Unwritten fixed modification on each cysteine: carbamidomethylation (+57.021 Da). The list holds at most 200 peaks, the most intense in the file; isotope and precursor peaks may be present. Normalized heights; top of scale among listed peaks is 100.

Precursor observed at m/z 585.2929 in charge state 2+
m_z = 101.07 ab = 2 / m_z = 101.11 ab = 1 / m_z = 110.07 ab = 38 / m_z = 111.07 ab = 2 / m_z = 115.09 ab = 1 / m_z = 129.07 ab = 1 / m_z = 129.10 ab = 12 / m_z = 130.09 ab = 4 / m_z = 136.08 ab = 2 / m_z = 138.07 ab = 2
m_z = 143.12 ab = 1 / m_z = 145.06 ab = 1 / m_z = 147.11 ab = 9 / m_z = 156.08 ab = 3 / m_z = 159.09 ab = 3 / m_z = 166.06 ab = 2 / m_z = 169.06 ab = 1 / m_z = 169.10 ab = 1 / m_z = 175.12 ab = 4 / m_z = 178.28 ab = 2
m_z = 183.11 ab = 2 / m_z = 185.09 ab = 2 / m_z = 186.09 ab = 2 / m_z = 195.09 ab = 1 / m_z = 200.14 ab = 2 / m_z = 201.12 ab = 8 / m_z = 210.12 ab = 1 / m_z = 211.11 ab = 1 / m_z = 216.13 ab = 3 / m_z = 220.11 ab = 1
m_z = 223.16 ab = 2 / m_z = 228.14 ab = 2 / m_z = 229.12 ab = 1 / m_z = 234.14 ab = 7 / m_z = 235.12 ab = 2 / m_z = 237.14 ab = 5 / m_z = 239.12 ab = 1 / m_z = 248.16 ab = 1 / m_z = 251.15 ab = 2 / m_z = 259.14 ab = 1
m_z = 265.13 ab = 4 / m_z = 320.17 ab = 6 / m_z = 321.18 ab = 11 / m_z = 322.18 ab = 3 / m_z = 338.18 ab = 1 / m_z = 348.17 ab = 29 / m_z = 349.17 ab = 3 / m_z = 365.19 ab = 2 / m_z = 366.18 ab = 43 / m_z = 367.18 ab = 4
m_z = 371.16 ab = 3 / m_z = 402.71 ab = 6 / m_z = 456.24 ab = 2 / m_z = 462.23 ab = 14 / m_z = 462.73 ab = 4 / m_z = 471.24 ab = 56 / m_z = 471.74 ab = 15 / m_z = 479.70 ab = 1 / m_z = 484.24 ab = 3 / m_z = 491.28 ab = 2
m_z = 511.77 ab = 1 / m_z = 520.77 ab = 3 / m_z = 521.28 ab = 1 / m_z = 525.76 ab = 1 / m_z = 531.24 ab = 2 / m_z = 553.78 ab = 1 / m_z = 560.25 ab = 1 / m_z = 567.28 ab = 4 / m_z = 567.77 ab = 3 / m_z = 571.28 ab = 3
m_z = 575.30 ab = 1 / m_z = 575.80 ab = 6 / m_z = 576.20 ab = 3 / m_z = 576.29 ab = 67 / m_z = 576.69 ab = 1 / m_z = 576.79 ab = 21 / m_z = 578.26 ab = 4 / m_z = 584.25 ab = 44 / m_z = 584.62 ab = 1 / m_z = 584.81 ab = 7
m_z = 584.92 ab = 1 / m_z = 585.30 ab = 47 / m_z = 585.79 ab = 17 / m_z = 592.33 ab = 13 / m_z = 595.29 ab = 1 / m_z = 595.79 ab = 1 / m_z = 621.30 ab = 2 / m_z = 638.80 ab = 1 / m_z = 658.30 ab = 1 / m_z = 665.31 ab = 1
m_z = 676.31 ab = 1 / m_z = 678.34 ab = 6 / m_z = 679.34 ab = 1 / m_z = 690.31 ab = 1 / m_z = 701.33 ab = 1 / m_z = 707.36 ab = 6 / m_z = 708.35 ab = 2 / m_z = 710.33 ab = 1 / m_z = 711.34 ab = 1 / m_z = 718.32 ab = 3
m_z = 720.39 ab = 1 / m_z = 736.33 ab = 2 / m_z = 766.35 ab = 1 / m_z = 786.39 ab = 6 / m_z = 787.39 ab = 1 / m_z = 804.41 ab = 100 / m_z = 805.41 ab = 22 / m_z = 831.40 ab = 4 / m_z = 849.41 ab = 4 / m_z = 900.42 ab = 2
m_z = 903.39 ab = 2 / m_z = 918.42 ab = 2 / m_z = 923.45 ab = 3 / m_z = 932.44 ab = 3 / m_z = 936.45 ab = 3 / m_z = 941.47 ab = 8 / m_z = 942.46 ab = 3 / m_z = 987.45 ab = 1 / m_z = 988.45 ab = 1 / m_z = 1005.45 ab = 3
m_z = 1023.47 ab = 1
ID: Q(+0.98)VHPDTGISSK 99%
PTMs: deamidation on Q1
Formula: C49H80N14O19
Theoretical neutral mass: 1168.5724 Da
Error: -1.0 ppm
Bond coverage: 10 of 10
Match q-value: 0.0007
Fragment annotation:
- 101.11: Imm-K
- 110.07: Imm-H
- 111.07: Imm-H isotope
- 129.10: y1-H2O+
- 130.09: y1-NH3+
- 147.11: y1+
- 201.12: a2+
- 211.11: b2-H2O+
- 216.13: y2-H2O+
- 229.12: b2+
- 234.14: y2+
- 235.12: HP internal
- 237.14: y5-H2O++
- 321.18: y3+
- 338.18: a3+
- 348.17: b3-H2O+
- 349.17: b3-H2O+ isotope
- 366.18: b3+
- 367.18: b3+ isotope
- 371.16: PDTG internal
- 402.71: y8++
- 462.23: y9-H2O++
- 462.73: y9-H2O++ isotope
- 471.24: y9++
- 471.74: y9++ isotope
- 484.24: PDTGI internal
- 491.28: y5+
- 511.77: y10-H2O++
- 520.77: y10++
- 521.28: y10++ isotope
- 560.25: b5-H2O+
- 571.28: PDTGIS internal
- 575.30: y6-NH3+
- 576.29: precursor-H2O++
- 576.79: precursor-H2O++ isotope
- 578.26: b5+
- 585.30: precursor++
- 592.33: y6+
- 707.36: y7+
- 718.32: b7-H2O+
- 736.33: b7+
- 786.39: y8-H2O+
- 787.39: y8-H2O+ isotope
- 804.41: y8+
- 805.41: y8+ isotope
- 831.40: b8-H2O+
- 849.41: b8+
- 918.42: b9-H2O+
- 923.45: y9-H2O+
- 936.45: b9+
- 941.47: y9+
- 1023.47: b10+

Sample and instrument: The sample was obtained from Homo sapiens. Hypotonic sperm lysis, reduction/alkylation, HCl acid extraction and TCA precipitation of protamines; SDS-PAGE protamine 1/2 bands digested with trypsin, chymotrypsin or elastase; nanoLC C18 30 min gradient, Orbitrap Fusion Lumos data-dependent MS/MS. Experimental condition: material: sperm; extract: acid-extracted protamines, gel bands of protamine 1 and 2. The proteins had been digested by trypsin. The instrument was Orbitrap Fusion Lumos.